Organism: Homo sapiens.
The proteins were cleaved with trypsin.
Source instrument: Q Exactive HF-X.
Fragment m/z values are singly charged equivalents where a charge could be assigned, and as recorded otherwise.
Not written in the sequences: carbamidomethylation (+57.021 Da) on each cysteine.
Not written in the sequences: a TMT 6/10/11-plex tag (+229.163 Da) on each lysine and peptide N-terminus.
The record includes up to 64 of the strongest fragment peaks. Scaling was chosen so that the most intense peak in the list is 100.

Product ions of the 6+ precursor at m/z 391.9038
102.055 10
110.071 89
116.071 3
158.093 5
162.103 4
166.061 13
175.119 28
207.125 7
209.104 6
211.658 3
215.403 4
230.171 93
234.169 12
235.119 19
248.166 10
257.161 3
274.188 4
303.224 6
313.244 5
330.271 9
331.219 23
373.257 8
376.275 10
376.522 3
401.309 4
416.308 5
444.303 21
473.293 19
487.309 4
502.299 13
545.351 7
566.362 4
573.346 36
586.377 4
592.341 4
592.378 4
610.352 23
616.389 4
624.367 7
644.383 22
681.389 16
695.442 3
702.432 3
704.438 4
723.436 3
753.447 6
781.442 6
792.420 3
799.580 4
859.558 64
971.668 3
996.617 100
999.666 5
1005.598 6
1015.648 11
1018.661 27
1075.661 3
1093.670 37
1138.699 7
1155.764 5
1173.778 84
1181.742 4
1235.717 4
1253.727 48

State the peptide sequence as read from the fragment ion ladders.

From precursor m/z 391.9038 and charge 6+, the neutral mass comes to 2345.379 Da.

y ladder (C-terminus first), start = water + proton (19.018):
y1 175.119: +156.101 = R
y2 274.188: +99.069 = V
y3 373.257: +99.069 = V
y4 502.299: +129.042 = E
y5 859.558: +357.259 = K(+229.16)
y6 996.617: +137.059 = H
y7 1093.670: +97.053 = P
From the end of the y ladder to the whole peptide (MH+): 1252.72 = unidentified residues

b ladder (N-terminus first), start = proton (1.007):
b1 331.219: +330.212 = T with the terminal +229.16
b2 444.303: +113.084 = L/I
b3 573.346: +129.043 = E
b4 644.383: +71.037 = A
b5 781.442: +137.059 = H
b6 1138.699: +357.257 = K(+229.16)
b7 1253.727: +115.028 = D

This spectrum was matched to TLEAHKDPHKEVVR, which has a computed mass of 2345.379 Da. The ladders do not distinguish L from I.

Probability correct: 99%
Fragment annotation: 175.119 [y1]; 274.188 [y2]; 373.257 [y3]; 502.299 [y4]; 859.558 [y5]; 996.617 [y6]; 1093.670 [y7]; 331.219 [b1]; 444.303 [b2]; 573.346 [b3]; 644.383 [b4]; 781.442 [b5]; 1138.699 [b6]; 1253.727 [b7]; 158.093 [y1-NH3]; 257.161 [y2-NH3]; 1075.661 [y7-H2O]; 1235.717 [b7-H2O]; 303.224 [a1]; 416.308 [a2]; 545.351 [a3]; 616.389 [a4]; 753.447 [a5]; 207.125 [PH-CO internal]; 209.104 [AH internal]; 235.119 [PH internal]; 473.293 [KD internal]; 487.309 [KE internal]; 566.362 [AHK internal]; 586.377 [KEV internal]; 592.378 [PHK internal]; 610.352 [HKD internal]; 624.367 [HKE internal]; 681.389 [AHKD internal]; 723.436 [HKEV internal]; 102.055 [Imm-E]; 110.071 [Imm-H]; 230.171 [intact tag]